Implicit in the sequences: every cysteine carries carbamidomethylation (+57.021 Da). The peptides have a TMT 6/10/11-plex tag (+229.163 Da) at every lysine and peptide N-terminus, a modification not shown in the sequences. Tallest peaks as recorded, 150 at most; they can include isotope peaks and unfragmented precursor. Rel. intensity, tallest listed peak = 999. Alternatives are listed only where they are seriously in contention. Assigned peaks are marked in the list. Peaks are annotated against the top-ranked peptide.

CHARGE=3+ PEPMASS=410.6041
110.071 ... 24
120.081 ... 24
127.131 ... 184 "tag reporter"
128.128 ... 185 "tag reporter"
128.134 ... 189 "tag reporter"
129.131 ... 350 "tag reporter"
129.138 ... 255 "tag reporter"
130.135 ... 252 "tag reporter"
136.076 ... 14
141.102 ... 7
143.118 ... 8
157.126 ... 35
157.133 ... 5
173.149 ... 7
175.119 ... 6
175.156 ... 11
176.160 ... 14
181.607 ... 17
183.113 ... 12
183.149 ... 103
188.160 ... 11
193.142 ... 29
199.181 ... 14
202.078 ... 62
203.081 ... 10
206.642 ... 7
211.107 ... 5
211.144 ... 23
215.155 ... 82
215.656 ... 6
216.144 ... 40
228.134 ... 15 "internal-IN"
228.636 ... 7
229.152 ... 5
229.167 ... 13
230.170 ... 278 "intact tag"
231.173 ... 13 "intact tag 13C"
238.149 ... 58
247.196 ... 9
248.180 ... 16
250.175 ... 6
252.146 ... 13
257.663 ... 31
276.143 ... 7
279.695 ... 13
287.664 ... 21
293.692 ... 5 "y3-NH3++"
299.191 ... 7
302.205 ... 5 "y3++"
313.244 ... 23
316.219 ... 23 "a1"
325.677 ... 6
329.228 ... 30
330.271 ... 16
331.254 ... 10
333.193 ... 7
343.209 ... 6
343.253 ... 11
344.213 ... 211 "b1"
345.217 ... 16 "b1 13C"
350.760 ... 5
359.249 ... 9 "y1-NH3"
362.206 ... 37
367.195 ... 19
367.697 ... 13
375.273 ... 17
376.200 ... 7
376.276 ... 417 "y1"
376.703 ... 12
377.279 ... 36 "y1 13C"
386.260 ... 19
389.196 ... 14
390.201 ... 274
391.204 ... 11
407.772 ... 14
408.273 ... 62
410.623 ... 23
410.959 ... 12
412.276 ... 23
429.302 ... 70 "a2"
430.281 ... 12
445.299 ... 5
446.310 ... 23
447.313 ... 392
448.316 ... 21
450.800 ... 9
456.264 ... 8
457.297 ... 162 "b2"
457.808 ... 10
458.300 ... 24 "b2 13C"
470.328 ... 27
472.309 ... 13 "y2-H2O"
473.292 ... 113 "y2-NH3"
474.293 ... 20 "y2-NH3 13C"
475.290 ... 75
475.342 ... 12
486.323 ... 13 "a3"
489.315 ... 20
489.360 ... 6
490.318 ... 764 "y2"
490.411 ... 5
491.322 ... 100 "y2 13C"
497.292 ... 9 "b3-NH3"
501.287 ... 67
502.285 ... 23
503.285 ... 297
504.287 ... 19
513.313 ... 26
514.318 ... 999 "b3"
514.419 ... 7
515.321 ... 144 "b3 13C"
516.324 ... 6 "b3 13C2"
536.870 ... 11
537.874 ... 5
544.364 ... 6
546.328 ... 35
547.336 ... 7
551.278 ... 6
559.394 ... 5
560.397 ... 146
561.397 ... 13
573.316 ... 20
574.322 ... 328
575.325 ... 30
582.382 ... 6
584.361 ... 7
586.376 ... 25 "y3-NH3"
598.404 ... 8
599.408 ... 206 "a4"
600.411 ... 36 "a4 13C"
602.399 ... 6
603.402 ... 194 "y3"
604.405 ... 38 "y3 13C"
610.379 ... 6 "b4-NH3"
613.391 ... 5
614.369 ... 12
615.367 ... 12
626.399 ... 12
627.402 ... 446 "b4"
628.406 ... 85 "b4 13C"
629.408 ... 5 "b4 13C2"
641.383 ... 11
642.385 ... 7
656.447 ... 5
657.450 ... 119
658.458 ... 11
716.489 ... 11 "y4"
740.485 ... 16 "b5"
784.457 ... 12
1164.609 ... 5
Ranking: {"NIGIINK": "95%", "NIGILNK": "5%"}
Calculated monoisotopic mass: 1228.7909 Da
Precursor error: -0.4 ppm
Intensity explained: 64%
Backbone bonds with an ion: 6 of 6
Order taken from the database: none

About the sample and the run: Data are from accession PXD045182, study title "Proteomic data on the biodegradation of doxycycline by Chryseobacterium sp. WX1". The biological source of the sample is Chryseobacterium sp. P567. Experimental condition: strain: WX1; material: cells; time: 24 h; medium: doxycycline degradation medium. Digest: trypsin. Fragment spectra were generated by HCD and measured on Orbitrap Exploris 480.